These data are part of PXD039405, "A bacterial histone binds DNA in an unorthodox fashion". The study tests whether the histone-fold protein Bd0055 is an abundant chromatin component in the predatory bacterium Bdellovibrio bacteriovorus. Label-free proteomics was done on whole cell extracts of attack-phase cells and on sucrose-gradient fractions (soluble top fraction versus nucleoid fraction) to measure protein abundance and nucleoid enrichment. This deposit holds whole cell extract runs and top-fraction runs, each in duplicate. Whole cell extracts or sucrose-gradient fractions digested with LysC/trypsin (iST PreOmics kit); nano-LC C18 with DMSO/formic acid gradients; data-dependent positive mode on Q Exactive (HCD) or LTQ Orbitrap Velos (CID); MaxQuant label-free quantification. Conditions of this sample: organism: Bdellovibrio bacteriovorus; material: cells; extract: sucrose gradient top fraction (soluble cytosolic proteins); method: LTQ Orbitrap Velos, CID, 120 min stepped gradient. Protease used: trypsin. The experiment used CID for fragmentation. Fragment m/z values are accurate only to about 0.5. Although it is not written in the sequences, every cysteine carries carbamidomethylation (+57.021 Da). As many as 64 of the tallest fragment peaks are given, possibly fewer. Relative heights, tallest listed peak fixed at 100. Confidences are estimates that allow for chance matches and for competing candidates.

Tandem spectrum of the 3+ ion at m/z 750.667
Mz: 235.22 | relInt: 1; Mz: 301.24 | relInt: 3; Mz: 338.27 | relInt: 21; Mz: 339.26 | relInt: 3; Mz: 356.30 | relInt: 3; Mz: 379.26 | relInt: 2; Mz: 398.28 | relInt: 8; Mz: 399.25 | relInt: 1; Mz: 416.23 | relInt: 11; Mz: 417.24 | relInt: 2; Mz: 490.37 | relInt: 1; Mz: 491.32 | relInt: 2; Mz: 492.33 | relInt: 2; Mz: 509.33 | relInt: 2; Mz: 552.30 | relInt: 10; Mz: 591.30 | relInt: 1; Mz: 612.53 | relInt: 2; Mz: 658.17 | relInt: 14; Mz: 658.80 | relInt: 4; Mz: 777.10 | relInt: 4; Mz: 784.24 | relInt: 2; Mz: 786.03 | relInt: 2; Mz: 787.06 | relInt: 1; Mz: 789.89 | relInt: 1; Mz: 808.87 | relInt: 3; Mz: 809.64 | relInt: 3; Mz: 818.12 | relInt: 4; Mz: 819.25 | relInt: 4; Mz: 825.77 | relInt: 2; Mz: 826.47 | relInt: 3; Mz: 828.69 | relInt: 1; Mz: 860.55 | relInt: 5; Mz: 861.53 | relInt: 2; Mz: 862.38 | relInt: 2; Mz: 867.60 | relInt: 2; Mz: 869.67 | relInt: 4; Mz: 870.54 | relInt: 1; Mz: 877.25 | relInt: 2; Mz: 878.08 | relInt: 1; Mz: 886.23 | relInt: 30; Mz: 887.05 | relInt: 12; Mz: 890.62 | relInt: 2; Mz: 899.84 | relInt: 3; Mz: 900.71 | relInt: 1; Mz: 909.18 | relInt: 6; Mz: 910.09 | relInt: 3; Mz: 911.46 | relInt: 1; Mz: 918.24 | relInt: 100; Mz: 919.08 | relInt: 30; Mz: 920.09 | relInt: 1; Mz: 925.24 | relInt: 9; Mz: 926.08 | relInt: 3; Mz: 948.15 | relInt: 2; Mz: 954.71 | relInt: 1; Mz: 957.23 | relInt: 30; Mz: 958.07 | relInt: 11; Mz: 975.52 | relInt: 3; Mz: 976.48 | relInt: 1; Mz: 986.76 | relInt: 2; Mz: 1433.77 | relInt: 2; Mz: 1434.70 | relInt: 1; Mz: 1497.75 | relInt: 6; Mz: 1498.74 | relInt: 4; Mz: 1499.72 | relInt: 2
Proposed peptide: DYHPTAFGRDDIYVM(+15.99)DYR (0.99)
Modified residues: oxidation on M15
Monoisotopic mass: 2248.9848 Da
Matched intensity: 53%
Bond coverage: 6 of 17
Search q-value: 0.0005
Observed mass: 2248.979 Da
Order not shown by the fragments: D1-Y2, T5-D11, I12-M15, Y17-R18
Fragment ions:
  338.27 y2
  975.52 y7
  869.67 y14++
  918.24 y15++
  612.53 y15+++
  986.76 y16++
  658.17 y16+++
  416.23 b3
  899.84 b15++
  957.23 b16++
  860.55 y14-H2O++
  909.18 y15-H2O++
  398.28 b3-H2O
  948.15 b16-H2O++
  399.25 b3-H2O isotope
  417.24 b3 isotope
  976.48 y7 isotope